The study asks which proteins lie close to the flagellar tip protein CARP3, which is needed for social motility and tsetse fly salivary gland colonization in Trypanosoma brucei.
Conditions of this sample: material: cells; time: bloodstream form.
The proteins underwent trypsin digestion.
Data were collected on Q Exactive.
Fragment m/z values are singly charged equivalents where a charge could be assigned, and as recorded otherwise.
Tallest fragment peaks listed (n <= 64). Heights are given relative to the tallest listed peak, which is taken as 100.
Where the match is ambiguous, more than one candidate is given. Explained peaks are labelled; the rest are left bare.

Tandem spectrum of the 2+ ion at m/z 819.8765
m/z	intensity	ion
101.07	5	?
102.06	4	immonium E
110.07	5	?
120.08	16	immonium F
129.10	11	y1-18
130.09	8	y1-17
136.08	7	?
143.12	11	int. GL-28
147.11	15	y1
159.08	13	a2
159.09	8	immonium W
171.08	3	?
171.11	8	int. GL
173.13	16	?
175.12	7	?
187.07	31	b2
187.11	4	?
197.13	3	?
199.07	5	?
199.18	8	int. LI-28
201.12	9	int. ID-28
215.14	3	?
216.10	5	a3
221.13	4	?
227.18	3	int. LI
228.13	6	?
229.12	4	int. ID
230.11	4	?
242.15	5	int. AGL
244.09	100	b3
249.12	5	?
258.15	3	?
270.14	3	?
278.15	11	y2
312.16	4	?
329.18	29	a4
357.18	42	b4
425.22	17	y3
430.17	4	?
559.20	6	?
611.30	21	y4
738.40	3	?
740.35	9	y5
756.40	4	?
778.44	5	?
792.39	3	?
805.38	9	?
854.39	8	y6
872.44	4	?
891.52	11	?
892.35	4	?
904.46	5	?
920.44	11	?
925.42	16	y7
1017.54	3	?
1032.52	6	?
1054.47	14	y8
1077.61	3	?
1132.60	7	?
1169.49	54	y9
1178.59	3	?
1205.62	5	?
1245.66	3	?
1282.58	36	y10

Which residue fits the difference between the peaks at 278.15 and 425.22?
They sit 147.07 apart, and that matches phenylalanine (F) (residue mass 147.07).

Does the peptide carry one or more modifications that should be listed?
No, there is none to report.

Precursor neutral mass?
In daltons, 1637.738, from (m/z − 1.00728) × 2.

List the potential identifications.
DAGLIDEANEWFMK
Estimated probability: 0.99
Alternative assignments: none

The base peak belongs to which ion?
m/z 244.09 = b3; the first 3 residues (DAG), charge 1+.

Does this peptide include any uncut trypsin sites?
It has none.